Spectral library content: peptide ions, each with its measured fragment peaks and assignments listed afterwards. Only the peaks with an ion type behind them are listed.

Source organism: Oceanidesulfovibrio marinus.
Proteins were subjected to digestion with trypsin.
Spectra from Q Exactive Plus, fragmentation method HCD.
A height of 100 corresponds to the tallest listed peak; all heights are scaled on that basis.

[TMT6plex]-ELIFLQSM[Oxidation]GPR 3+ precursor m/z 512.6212
101.0713, Intensität 8 "imm. Q"
104.0532, Intensität 9 "imm. M"
120.0809, Intensität 100 "imm. F"
175.1187, Intensität 12 "y1"
230.1701, Intensität 18 "whole tag"
242.1494, Intensität 6 "internal LQ"
329.1931, Intensität 13 "y3"
337.1577, Intensität 6 "y6-H2O^2+"
359.2122, Intensität 13 "b1"
472.2963, Intensität 39 "b2"
476.2295, Intensität 5 "y4"
499.2619, Intensität 23 "y5-CH4SO"
557.3858, Intensität 5 "a3"
563.2598, Intensität 25 "y5"
585.3804, Intensität 71 "b3"
627.3206, Intensität 25 "y6-CH4SO"
674.2939, Intensität 7 "y6-NH3"
691.3185, Intensität 21 "y6"
704.4550, Intensität 4 "a4"
732.4490, Intensität 56 "b4"
740.4045, Intensität 7 "y7-CH4SO"
804.4052, Intensität 4 "y7"
845.5341, Intensität 7 "b5"
How sure: firm, 99%

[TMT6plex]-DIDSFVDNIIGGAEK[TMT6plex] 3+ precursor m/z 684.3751
120.0809, Intensität 18 "imm. F"
171.1125, Intensität 2 "internal IG"
186.0871, Intensität 2 "internal GGA"
200.1394, Intensität 3 "internal NI-CO"
202.0821, Intensität 3 "internal DN-CO"
215.1025, Intensität 9 "internal VD"
228.1342, Intensität 5 "internal NI"
230.0768, Intensität 11 "internal DN"
230.1700, Intensität 12 "whole tag"
329.1451, Intensität 10 "internal VDN"
343.1615, Intensität 3 "internal DNI"
345.1968, Intensität 2 "b1"
362.1701, Intensität 2 "internal FVD"
376.2751, Intensität 28 "y1"
402.2444, Intensität 6 "y6^2+"
458.2808, Intensität 3 "b2"
505.3179, Intensität 27 "y2"
573.3074, Intensität 11 "b3"
576.3555, Intensität 11 "y3"
633.3765, Intensität 30 "y4"
642.3296, Intensität 5 "b4-H2O"
660.3401, Intensität 16 "b4"
672.3865, Intensität 3 "y5-H2O"
678.7000, Intensität 2 "p-NH3^3+"
690.3980, Intensität 100 "y5"
779.4139, Intensität 3 "a5"
789.4001, Intensität 7 "b5-H2O"
803.4822, Intensität 46 "y6"
807.4083, Intensität 45 "b5"
906.4770, Intensität 17 "b6"
916.5660, Intensität 2 "y7"
1021.5035, Intensität 24 "b7"
1118.5265, Intensität 2 "b8-NH3"
1135.5479, Intensität 37 "b8"
1248.6277, Intensität 7 "b9"
How sure: firm, 99%

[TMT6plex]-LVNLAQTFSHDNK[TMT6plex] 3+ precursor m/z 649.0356
101.0713, Intensität 26 "imm. Q"
110.0715, Intensität 100 "imm. H"
120.0808, Intensität 69 "imm. F"
197.1028, Intensität 7 "internal SH-CO"
200.1026, Intensität 10 "internal AQ"
212.1027, Intensität 21 "internal QT-H2O"
225.0980, Intensität 18 "internal SH"
230.1132, Intensität 11 "internal QT"
230.1698, Intensität 78 "whole tag"
253.0928, Intensität 11 "internal HD"
315.2586, Intensität 7 "a1"
343.2537, Intensität 22 "b1"
371.7051, Intensität 93 "y4^2+"
376.2748, Intensität 53 "y1"
415.2213, Intensität 47 "y5^2+"
442.3217, Intensität 15 "b2"
488.7552, Intensität 17 "y6^2+"
490.3180, Intensität 80 "y2"
539.2802, Intensität 17 "y7^2+"
556.3655, Intensität 45 "b3"
594.7966, Intensität 9 "y8-NH3^2+"
605.3447, Intensität 99 "y3"
643.0305, Intensität 39 "p-H2O^3+"
643.3636, Intensität 56 "p-NH3^3+"
669.4484, Intensität 61 "b4"
728.3921, Intensität 16 "b11^2+"
740.4858, Intensität 72 "b5"
742.4043, Intensität 51 "y4"
829.4358, Intensität 56 "y5"
868.5448, Intensität 34 "b6"
951.5842, Intensität 14 "b7-H2O"
969.5919, Intensität 21 "b7"
976.5038, Intensität 17 "y6"
1077.5519, Intensität 15 "y7"
1116.6617, Intensität 11 "b8"
1185.6840, Intensität 8 "b9-H2O"
1203.6927, Intensität 16 "b9"
How sure: firm, 99%

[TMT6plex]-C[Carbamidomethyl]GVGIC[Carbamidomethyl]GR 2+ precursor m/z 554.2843
112.0871, Intensität 26 "imm. R-NH3"
133.0429, Intensität 43 "imm. C(cam)"
157.1079, Intensität 10 "y1-H2O"
158.0923, Intensität 52 "y1-NH3"
175.1188, Intensität 98 "y1"
215.1137, Intensität 26 "y2-NH3"
230.1699, Intensität 100 "whole tag"
232.1402, Intensität 20 "y2"
362.2054, Intensität 28 "a1"
375.1437, Intensität 55 "y3-NH3"
390.2001, Intensität 48 "b1"
392.1708, Intensität 13 "y3"
447.2211, Intensität 18 "b2"
518.2957, Intensität 17 "a3"
545.2822, Intensität 14 "p-H2O^2+"
545.7723, Intensität 11 "p-NH3^2+"
546.2904, Intensität 39 "b3"
562.2753, Intensität 29 "y5"
603.3114, Intensität 82 "b4"
661.3440, Intensität 9 "y6"
688.4016, Intensität 24 "a5"
716.3955, Intensität 66 "b5"
718.3661, Intensität 52 "y7"
848.4294, Intensität 10 "a6"
876.4263, Intensität 27 "b6"
933.4456, Intensität 15 "b7"
How sure: firm, 99%